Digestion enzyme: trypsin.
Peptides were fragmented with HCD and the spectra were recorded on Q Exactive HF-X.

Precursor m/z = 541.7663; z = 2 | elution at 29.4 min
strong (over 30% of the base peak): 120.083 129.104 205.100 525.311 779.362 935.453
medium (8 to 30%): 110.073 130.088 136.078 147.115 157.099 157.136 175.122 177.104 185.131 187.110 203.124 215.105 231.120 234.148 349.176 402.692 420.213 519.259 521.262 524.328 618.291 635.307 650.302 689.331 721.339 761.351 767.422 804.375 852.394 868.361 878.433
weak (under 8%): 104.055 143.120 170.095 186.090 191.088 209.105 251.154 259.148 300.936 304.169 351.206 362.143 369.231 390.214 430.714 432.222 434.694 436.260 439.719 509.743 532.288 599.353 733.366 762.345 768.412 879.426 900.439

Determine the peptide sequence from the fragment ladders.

The precursor, m/z 541.7663 with charge state 2+, has neutral mass 1081.518 Da.

Stepping through the y ions from the C-terminus, beginning from water plus a proton (19.018):
y1 147.115: +128.097 = K
y2 234.148: +87.033 = S
y3 349.176: +115.028 = D
y4 420.213: +71.037 = A
y5 521.262: +101.049 = T
y6 635.307: +114.045 = N
y8 779.362: +144.055 = a gap, perhaps G + S
y9 878.433: +99.071 = V
y10 935.453: +57.020 = G
The last y ion falls 147.07 short of MH+, which corresponds to F

b series | from N-terminus | start H+ (1.007):
b2 205.100: +204.093 = a gap, perhaps F + G
b3 304.169: +99.069 = V

These singly charged ions give only part of the sequence: FGV[144.055 Da]NTADSK.

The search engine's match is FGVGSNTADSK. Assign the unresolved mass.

- GS: calculated 144.053, observed 144.055
Total: 1081.504 Da calculated, 1081.518 Da from the precursor.

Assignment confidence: 0.99
Peak assignments: imm. F (120.083); y_1-H2O (129.104); y_1-NH3 (130.088); y_1 (147.115); int. GV (157.099); a_2 (177.104); b_2 (205.100); y_2 (234.148); b_3 (304.169); y_3 (349.176); y_4 (420.213); y_9-H2O²⁺ (430.714); y_9²⁺ (439.719); y_5 (521.262); y_6 (635.307); y_8-H2O (761.351); y_8 (779.362); y_9 (878.433); y_10 (935.453)
Probable co-eluting peptide: MVYAADEQR/2 at m/z 541.76, with y_1 (175.122); b_2 (231.120); y_3 (432.222); y_5 (618.291); y_6 (689.331); y_7 (852.394)